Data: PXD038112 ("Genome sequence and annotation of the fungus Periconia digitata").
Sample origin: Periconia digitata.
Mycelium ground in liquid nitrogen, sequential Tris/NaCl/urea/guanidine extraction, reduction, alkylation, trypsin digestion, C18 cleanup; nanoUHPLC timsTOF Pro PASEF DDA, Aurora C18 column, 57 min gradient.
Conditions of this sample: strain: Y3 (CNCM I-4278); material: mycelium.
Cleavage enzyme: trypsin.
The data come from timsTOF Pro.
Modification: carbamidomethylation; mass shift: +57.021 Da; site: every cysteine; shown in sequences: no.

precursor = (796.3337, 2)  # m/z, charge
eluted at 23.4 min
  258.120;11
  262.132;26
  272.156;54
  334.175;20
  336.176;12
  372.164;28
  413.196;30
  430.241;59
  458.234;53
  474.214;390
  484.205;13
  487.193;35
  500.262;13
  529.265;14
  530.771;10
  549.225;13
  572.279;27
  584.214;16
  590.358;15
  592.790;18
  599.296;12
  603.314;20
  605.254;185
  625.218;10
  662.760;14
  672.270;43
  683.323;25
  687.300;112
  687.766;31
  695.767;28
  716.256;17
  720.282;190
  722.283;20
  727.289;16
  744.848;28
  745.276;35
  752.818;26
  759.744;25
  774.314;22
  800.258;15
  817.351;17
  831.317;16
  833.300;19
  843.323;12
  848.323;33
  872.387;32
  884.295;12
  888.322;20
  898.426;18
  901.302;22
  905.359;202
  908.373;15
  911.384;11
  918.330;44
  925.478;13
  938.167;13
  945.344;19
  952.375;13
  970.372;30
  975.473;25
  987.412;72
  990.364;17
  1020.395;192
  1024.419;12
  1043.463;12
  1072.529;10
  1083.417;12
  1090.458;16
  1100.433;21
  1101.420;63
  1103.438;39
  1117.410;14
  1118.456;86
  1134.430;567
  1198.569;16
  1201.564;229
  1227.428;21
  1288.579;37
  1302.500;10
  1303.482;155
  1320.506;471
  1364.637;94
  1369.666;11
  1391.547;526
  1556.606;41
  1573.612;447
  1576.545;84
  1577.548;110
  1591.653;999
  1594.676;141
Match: SIAWNDGQDMPDDK
Reliability: secure, 99%
Competing matches: none found
PTMs: none; Formula: C66H98N18O26S; Mass error: -5.8 ppm; Explained intensity: 69%; Cleavages seen: 9 of 13; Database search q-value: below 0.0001; Protein: Glycogen [starch] synthase (PDIGIT_LOCUS2589, A0A9W4U5D1); Location: 391-404; Observed mass: 1590.653 Da
Ions assigned: {"1591.653": "precursor", "1134.430": "y(10)", "1391.547": "y(12)", "1320.506": "y(11)", "474.214": "y(4)", "905.359": "y(8)", "1020.395": "y(9)", "720.282": "y(6)", "605.254": "y(5)", "1303.482": "y(11)-NH3", "687.300": "b(6)", "1118.456": "b(10)", "987.412": "b(9)", "1101.420": "b(10)-NH3", "430.241": "a(4)", "272.156": "b(3)", "458.234": "b(4)", "487.193": "internal AWND", "872.387": "b(8)", "687.766": "y(12)-NH3++", "970.372": "b(9)-NH3", "372.164": "internal AWN", "572.279": "b(5)", "752.818": "y(13)++", "1100.433": "b(10)-H2O", "888.322": "y(8)-NH3", "1090.458": "a(10)", "831.317": "y(7)-NH3", "727.289": "b(7)-NH3", "1117.410": "y(10)-NH3", "258.120": "internal AW", "1302.500": "y(11)-H2O"}